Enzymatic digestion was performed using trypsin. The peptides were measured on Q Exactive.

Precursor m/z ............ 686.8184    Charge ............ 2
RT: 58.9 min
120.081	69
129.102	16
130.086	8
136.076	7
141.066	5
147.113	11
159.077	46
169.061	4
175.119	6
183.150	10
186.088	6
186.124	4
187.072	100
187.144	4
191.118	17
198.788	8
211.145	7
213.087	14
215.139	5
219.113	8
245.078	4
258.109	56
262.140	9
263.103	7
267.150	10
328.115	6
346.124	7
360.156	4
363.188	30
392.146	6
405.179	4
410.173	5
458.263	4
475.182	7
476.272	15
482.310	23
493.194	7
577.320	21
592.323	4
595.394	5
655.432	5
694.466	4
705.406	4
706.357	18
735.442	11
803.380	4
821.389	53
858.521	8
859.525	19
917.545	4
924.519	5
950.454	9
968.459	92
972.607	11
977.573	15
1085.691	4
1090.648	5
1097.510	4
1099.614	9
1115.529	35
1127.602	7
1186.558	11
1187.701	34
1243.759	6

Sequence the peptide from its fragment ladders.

Precursor at m/z 686.8184 and 2+, hence neutral mass 1371.622 Da.

y series, read from the C-terminus, beginning at water plus a proton (19.018):
y1 147.113: +128.095 = K
y2 262.140: +115.027 = D
y3 363.188: +101.048 = T
y4 476.272: +113.084 = L/I
y5 577.320: +101.048 = T
y6 706.357: +129.037 = E
y7 821.389: +115.032 = D
y8 968.459: +147.070 = F
y9 1115.529: +147.070 = F
y10 1186.558: +71.029 = A
Last y ion to MH+: 186.07 = possibly W, or A + D, or E + G (order not shown)

Take a proton (1.007) as the start and read the b series from the N-terminus:
b ion 187.072: +186.065 = possibly W, or A + D, or E + G (order not shown)
b ion 258.109: +71.037 = A
b ion 405.179: +147.070 = F

Combined: [186.065]AFFDETLTDK. These steps give only the mass of each gap. Read L as L or I.

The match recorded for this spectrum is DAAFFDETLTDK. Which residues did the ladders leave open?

DA accounts for the 186.065 gap (calc. 186.064).
Its calculated mass is 1371.619 Da, and the precursor gives 1371.622.

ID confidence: firm, 99%
Matched peaks: 120.08 imm. F; 129.10 y1-H2O; 130.09 y1-NH3; 147.11 y1; 159.08 a2; 169.06 b2-H2O; 187.07 b2; 187.14 internal TL-CO; 191.12 internal AF-CO; 215.14 internal TL; 219.11 internal AF; 245.08 internal DE; 258.11 b3; 262.14 y2; 263.10 internal FD; 328.12 internal DET-H2O; 346.12 internal DET; 363.19 y3; 392.15 internal FDE; 405.18 b4; 410.17 internal FFD; 458.26 y4-H2O; 476.27 y4; 493.19 internal FDET; 577.32 y5; 706.36 y6; 803.38 y7-H2O; 821.39 y7; 950.45 y8-H2O; 968.46 y8; 1097.51 y9-H2O; 1115.53 y9; 1186.56 y10